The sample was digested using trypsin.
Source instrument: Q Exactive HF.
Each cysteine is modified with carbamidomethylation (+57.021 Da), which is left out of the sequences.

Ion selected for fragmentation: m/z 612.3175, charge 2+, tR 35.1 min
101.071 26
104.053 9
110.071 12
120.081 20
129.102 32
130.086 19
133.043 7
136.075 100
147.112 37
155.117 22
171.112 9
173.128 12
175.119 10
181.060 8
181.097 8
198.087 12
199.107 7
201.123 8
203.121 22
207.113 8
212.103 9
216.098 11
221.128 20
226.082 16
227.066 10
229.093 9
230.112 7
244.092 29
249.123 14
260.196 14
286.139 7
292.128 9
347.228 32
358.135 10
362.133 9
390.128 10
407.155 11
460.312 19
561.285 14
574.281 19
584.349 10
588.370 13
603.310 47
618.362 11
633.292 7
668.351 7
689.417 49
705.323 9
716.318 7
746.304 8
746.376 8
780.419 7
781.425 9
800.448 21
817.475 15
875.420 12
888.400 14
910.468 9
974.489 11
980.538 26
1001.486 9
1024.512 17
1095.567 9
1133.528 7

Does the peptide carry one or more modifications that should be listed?
No modification to report.

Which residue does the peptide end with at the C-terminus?
K = lysine.

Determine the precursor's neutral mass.
1222.620 Da. Working: subtract the proton mass 1.00728 from the m/z, then multiply by 2.

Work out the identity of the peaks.
a1 at 101.071; y1-H2O at 129.102; y1-NH3 at 130.086; imm Y at 136.075; y1 at 147.112; internal LS-CO at 173.128; internal LS at 201.123; internal QT-H2O at 212.103; a2 at 216.098; b2-H2O at 226.082; b2-NH3 at 227.066; internal QT at 230.112; b2 at 244.092; y2 at 260.196; internal YQ at 292.128; y3 at 347.228; b3-NH3 at 390.128; b3 at 407.155; y4 at 460.312; y5 at 588.370; parent-H2O²⁺ at 603.310; y6 at 689.417; b6-H2O at 746.304; y7-NH3 at 800.448; y7 at 817.475; y8 at 980.538; y9 at 1095.567

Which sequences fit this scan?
{"QDYQTQLSLK": "high, 99%"}

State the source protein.
Anoctamin (LOC116295775, A0A6P8I3S9, Actinia tenebrosa), residues 624 to 633.